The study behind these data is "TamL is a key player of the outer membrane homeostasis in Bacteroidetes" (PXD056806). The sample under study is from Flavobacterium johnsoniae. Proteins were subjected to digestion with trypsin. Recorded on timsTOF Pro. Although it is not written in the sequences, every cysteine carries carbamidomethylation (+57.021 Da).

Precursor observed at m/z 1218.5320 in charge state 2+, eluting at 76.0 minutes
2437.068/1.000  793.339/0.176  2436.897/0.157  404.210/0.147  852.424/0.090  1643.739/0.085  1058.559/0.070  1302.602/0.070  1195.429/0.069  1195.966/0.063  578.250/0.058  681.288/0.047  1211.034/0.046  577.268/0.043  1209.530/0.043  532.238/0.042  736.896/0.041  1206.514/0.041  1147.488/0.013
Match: SESEVFNPDEATFMDFSVEQK (confidence 60%)
Matched peaks:
404.210  y3
793.339  b7
852.424  y7
1209.530  prec-H2O^2+
1302.602  y11
1643.739  y14